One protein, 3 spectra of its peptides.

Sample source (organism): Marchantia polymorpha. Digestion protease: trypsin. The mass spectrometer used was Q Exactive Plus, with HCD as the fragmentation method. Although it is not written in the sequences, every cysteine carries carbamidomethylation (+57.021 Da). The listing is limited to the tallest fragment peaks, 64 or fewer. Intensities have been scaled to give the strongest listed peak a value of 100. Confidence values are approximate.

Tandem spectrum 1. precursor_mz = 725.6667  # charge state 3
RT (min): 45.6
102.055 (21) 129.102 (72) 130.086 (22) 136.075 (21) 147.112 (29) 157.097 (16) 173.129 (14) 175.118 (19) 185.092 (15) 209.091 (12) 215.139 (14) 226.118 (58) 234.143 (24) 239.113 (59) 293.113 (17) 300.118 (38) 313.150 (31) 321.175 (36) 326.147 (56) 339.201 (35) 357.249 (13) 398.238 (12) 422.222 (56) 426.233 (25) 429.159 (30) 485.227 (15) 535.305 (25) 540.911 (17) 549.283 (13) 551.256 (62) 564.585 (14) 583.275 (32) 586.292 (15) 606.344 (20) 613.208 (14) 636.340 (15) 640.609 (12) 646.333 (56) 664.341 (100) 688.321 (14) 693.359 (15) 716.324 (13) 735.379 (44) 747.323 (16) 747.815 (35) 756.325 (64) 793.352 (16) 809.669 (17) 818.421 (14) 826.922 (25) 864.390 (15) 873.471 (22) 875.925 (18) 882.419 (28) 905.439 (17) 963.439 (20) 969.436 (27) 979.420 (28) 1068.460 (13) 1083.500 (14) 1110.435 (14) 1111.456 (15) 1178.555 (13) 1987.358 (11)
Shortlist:
* THSPQLPSDENSM[Oxidation]EALTSSK - confident, 99%
Peak labels: y1+ 147.112; y2+ 234.143; y3+ 321.175; y4+ 422.222; y5+ 535.305; y6+ 606.344; y7+ 735.379; y8+ 882.419; y9+ 969.436; y9++ 485.227; y10+ 1083.500; y14++ 756.325; b2+ 239.113; b3+ 326.147; b5+ 551.256; b6+ 664.341; b9+ 963.439; y1-H2O+ 129.102; y1-NH3+ 130.086; y8-CH4SO+ 818.421; y14-H2O++ 747.323; y14-NH3++ 747.815; b6-H2O+ 646.333; a6+ 636.340; internal-SP-CO 157.097; internal-SP 185.092; internal-LT 215.139; internal-PQ 226.118; internal-PSD 300.118; internal-SPQ 313.150; internal-PQL 339.201; internal-SPQL 426.233; internal-PSDE 429.159; imm E 102.055

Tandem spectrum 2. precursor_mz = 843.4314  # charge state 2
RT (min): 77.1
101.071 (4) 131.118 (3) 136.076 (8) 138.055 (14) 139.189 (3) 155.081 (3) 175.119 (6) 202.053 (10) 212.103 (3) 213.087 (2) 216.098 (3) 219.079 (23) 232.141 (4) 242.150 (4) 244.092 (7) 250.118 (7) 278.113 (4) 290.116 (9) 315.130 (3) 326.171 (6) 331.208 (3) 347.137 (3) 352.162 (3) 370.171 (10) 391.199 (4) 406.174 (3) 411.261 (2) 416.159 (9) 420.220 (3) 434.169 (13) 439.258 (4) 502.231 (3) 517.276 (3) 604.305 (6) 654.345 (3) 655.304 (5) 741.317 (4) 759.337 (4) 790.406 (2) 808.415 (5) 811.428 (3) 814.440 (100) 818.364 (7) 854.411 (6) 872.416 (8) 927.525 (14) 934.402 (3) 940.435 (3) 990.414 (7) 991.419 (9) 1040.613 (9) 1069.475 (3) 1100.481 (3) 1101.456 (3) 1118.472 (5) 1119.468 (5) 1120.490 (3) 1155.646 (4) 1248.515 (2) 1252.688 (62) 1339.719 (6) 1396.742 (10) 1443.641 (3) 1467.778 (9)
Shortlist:
* AM[Oxidation]AGSPDLIPISGEVGR - confident, 99%
Peak labels: y1+ 175.119; y2+ 232.141; y3+ 331.208; y5+ 517.276; y6+ 604.305; y8+ 814.440; y9+ 927.525; y10+ 1040.613; y12+ 1252.688; y13+ 1339.719; y14+ 1396.742; y15+ 1467.778; b2+ 219.079; b3+ 290.116; b4+ 347.137; b5+ 434.169; b8+ 759.337; b9+ 872.416; b2-CH4SO+ 155.081; b5-CH4SO+ 370.171; b5-H2O+ 416.159; b8-H2O+ 741.317; b9-CH4SO+ 808.415; b9-H2O+ 854.411; a5+ 406.174; precursor-CH4SO++ 811.428; internal-PD 213.087; internal-AGS 216.098; internal-PDL 326.171; internal-IPIS 411.261; internal-PDLI 439.258

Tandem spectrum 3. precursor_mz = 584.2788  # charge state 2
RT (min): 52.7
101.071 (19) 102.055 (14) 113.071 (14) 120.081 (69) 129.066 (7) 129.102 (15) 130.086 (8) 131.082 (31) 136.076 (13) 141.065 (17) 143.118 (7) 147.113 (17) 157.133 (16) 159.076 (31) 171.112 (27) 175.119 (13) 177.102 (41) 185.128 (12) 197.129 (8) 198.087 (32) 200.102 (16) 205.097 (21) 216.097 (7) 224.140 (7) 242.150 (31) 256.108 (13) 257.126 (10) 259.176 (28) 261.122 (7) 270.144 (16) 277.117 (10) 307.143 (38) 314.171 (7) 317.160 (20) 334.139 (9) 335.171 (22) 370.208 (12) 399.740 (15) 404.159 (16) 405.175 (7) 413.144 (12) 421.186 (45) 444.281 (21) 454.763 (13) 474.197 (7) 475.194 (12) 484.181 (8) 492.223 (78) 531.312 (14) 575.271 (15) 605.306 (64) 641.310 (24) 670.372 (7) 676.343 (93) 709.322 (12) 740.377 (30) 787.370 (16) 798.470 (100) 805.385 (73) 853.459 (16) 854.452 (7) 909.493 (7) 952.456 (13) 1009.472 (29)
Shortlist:
* GTGFEALANCK - confident, 99%
Peak labels: y1+ 147.113; y2+ 307.143; y3+ 421.186; y4+ 492.223; y5+ 605.306; y7+ 805.385; y8+ 952.456; y9+ 1009.472; b2+ 159.076; b3+ 216.097; y1-H2O+ 129.102; y1-NH3+ 130.086; y3-NH3+ 404.159; y4-NH3+ 475.194; y7-H2O+ 787.370; b2-H2O+ 141.065; b3-H2O+ 198.087; b5-H2O+ 474.197; a2+ 131.082; precursor-H2O++ 575.271; internal-AL-CO 157.133; internal-GF-CO 177.102; internal-AL 185.128; internal-GF 205.097; internal-FE 277.117; internal-EAL 314.171; internal-GFE 334.139; internal-ALAN 370.208; internal-GFEA 405.175; imm E 102.055; imm F 120.081

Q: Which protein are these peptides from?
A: Ig-like domain-containing protein (MARPO_0023s0068, A0A2R6XCJ3).